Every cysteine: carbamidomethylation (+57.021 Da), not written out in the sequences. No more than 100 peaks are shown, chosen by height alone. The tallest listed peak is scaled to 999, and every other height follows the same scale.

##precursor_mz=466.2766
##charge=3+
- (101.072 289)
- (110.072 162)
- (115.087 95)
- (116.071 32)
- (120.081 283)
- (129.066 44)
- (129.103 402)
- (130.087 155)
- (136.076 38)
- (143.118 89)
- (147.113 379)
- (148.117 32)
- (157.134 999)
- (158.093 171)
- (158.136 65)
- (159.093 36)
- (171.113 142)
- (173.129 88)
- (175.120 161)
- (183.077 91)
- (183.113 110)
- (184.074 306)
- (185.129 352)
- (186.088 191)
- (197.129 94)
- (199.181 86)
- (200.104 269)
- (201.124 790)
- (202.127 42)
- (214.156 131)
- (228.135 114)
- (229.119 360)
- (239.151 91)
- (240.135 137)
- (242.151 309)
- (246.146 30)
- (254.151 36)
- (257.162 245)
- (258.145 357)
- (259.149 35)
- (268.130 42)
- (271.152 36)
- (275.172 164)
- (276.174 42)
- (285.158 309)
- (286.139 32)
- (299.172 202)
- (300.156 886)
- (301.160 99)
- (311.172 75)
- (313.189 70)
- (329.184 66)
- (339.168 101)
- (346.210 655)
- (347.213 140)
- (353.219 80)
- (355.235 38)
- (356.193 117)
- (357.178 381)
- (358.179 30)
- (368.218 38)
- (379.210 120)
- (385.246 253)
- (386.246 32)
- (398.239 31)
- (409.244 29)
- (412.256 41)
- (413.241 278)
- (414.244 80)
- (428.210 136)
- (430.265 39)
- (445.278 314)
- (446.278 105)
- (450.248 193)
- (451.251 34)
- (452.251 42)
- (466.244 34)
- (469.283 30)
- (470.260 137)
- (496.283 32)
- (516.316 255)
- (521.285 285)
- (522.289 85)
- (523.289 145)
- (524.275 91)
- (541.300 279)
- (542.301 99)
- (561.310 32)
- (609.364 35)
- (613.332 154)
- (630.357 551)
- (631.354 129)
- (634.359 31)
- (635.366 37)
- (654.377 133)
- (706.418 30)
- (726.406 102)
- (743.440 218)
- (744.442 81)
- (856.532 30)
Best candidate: ALDIQILNAVAQK
Confidence: very high, 99%
Theoretical neutral mass: 1395.8086 Da; Error: -0.4 ppm; Bonds covered: 11 of 12; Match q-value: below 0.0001; Source protein: Cell wall biogenesis protein phosphatase Ssd1 (gul-1, Q1K842); Protein positions: 888-900; Measured neutral mass: 1395.808 Da; Order not shown by the fragments: A1-L2
Ions assigned: a2 157.134, b3 300.156, internal LD-CO 201.124, y3 346.210, y6 630.357, y1-H2O 129.103, internal DIQ 357.178, y1 147.113, internal LD 229.119, y2-NH3 258.145, b2 185.129, y4 445.278, internal NAV 285.158, internal IQ 242.151, imm(Q) 101.072, b5 541.300, b4 413.241, internal AQ 200.104, y5 516.316, a4 385.246, y2-H2O 257.162, y7 743.440, internal LNA 299.172, internal NA 186.088, internal NA-CO 158.093, y2 275.172, y1-NH3 130.087, y6-NH3 613.332, b5-H2O 523.289, internal AV 171.113, y3 M+1 347.213, internal LDIQ 470.260, b6 654.377, internal IQ-CO 214.156, internal NAVA 356.193, internal LN 228.135, y4 M+1 446.278, b3 M+1 301.160, b5 M+1 542.301, b5-NH3 524.275, internal AV-CO 143.118, y7 M+1 744.442, b4 M+1 414.244, y3-NH3 329.184, a2 M+1 158.136, internal LD-CO M+1 202.127, y2 M+1 276.174, internal ILNA 412.256, internal IQI 355.235, y2-NH3 M+1 259.149, y1 M+1 148.117, a4 M+1 386.246, internal LNAV 398.239, y8 856.532, internal DIQ M+1 358.179

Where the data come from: Sample source (organism): Neurospora crassa. Recorded for this sample: strain: FGSC 2489; genotype: wild type; medium: Vogel's salts, pre-grown on 2% sucrose; treatment: D-xylose; dose: 2 mM; time: 2 minute. Digest: trypsin. Data acquired on Q Exactive.